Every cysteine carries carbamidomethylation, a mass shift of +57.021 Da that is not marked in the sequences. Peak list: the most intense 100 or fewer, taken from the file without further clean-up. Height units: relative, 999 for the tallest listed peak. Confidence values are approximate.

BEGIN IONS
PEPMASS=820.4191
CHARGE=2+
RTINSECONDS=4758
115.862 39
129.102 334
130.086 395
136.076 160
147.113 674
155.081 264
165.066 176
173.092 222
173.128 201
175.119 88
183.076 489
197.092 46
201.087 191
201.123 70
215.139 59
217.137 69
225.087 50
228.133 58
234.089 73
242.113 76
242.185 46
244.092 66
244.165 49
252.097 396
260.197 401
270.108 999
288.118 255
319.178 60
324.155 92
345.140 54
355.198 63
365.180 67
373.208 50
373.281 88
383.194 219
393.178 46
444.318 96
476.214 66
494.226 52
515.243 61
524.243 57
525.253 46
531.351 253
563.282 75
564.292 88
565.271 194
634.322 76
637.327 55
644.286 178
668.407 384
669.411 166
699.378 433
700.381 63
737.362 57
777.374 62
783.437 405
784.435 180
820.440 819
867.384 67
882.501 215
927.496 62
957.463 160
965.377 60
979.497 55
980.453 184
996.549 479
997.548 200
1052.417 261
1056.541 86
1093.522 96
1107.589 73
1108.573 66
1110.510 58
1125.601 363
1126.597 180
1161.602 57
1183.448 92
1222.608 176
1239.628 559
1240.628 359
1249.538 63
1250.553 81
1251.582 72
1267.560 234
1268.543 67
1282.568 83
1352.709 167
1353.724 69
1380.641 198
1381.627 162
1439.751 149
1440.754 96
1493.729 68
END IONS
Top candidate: (+42.01)-ASSLNENVDHSALLK 0.85 or something else 0.15
Modified residues: acetylation on the N-terminus; Elemental formula: C69H114N20O26; Monoisotopic mass: 1638.8213 Da; Precursor error: +1.4 ppm; Bond coverage: 13 of 14; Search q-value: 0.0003; Source protein: Neurabin-2 (Ppp1r9b, Q6R891); Residues: 98-112; Protein's organism: Mus musculus; Observed mass: 1638.824 Da; Stretches of unproven order: A1-S2
Explained peaks:
129.102  y1-H2O
130.086  y1-NH3
147.113  y1
173.092  a2
173.128  internal SL-CO
183.076  b2-H2O
201.087  b2
201.123  internal SL
228.133  internal LN
242.185  y2-H2O
244.092  internal NE
260.197  y2
270.108  b3-H2O
288.118  b3
373.281  y3
383.194  b4-H2O
444.318  y4
515.243  b5
531.351  y5
644.286  b6
668.407  y6
669.411  y6 isotope
783.437  y7
784.435  y7 isotope
882.501  y8
996.549  y9
997.548  y9 isotope
1107.589  y10-H2O
1108.573  y10-NH3
1125.601  y10
1126.597  y10 isotope
1222.608  y11-NH3
1239.628  y11
1240.628  y11 isotope
1249.538  b12-H2O
1267.560  b12
1352.709  y12
1353.724  y12 isotope
1380.641  b13
1439.751  y13
1440.754  y13 isotope
1493.729  b14

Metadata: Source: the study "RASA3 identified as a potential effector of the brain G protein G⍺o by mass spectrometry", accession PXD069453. Origin (species): Mus musculus. Sample conditions: material: whole brain lysate immunoprecipitate; treatment: anti-Gαo IP, GDP; dose: 100 µM nucleotide; extract: gel plug in-gel tryptic digest. For digestion, trypsin was used. Note that the instrument was Q Exactive Plus.